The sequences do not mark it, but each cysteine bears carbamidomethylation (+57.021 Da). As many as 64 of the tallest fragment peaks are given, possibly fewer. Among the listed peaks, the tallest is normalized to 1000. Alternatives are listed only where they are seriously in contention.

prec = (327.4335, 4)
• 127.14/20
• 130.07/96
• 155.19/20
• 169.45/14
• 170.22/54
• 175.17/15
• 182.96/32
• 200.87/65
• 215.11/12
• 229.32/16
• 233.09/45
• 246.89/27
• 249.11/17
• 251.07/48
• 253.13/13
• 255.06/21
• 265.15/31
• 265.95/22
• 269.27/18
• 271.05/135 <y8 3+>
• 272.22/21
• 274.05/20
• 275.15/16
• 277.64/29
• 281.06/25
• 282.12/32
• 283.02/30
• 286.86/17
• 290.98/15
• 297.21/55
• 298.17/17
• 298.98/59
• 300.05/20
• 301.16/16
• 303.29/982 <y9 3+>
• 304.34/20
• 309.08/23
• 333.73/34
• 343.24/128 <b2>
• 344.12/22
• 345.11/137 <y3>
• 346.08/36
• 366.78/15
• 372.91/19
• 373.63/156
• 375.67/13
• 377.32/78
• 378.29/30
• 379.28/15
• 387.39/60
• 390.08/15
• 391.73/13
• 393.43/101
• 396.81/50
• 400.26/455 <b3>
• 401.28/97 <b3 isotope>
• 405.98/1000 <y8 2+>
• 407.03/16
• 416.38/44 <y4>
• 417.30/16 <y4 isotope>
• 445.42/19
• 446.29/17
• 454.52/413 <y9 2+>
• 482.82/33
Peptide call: RWGPGSHLAAVR (99%)
Mods: none | Elemental formula: C58H91N21O14 | Error: -0.4 ppm | Matched intensity: 66% | Cleavages seen: 5 of 11 | Neutral mass: 1305.705 Da

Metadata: Source organism: Gallus gallus. Sample details: strain: Lohmann Tradition laying hens; material: egg vitelline membrane; time: 28 days storage; treatment: storage at 4 °C. The digesting enzyme was trypsin. Instrument for these spectra: LTQ Orbitrap Velos. Expect fragment mass errors of up to 0.5 m/z.